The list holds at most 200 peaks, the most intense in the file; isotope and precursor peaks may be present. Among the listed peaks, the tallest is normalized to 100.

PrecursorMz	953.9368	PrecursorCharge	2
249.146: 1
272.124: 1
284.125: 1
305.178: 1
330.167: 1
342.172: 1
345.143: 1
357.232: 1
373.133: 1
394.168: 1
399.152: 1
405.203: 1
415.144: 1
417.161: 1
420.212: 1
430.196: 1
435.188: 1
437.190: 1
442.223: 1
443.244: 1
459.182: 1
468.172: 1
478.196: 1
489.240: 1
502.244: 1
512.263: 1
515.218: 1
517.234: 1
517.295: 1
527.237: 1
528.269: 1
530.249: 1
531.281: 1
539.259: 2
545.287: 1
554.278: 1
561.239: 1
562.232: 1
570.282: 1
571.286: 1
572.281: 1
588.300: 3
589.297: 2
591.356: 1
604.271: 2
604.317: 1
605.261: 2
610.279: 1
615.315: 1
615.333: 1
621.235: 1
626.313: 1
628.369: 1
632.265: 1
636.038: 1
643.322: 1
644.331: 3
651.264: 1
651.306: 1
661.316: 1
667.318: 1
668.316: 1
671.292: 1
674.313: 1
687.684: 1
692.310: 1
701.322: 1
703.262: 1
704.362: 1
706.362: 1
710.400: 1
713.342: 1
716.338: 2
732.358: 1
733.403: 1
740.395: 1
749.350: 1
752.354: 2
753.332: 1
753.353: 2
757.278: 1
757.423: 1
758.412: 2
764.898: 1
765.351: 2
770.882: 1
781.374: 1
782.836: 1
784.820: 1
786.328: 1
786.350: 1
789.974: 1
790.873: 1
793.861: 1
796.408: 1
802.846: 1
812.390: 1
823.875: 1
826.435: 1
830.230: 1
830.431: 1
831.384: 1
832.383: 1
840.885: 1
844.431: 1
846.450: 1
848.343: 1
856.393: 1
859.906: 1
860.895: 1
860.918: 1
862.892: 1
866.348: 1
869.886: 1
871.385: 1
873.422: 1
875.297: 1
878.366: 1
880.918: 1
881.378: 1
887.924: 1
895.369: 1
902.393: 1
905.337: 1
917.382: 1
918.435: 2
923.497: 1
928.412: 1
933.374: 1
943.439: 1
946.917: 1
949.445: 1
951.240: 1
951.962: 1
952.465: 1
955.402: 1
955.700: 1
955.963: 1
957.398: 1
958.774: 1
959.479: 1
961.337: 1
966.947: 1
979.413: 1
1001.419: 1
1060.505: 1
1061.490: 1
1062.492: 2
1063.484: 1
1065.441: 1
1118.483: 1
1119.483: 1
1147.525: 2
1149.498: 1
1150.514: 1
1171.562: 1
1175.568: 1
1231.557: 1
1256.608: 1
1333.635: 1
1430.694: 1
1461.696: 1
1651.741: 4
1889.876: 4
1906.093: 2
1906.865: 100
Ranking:
  APSPWHIDWNDPADASK: 90%
PTMs: none
Precursor error: -2.9 ppm
Intensity explained: 50%
From protein: Peptidase M16 domain protein (Amuc_0576, B2UPD6)
Location: 1359-1375
Species: Akkermansia muciniphila
Stretches of unproven order: P4-W5, D8-D11, P12-A13, A15-K17
Marked peaks:
305.18 y3
420.21 y4
539.26 b5
570.28 y6-H2O
571.29 y6-H2O isotope
588.30 y6
860.90 y15-H2O++
869.89 y15++
918.44 y16++
1118.48 y10
1119.48 y10 isotope
1231.56 y11
1651.74 y14
1906.87 precursor

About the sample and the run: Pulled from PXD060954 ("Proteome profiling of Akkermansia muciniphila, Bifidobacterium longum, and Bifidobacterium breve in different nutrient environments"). Organism of origin: Akkermansia muciniphila ATCC BAA-835. Experimental condition: strain: ATCC BAA-835; treatment: monoculture; medium: BHI base medium; material: cell pellet; time: 24 h. Digestion was done with trypsin. Spectra from timsTOF Pro.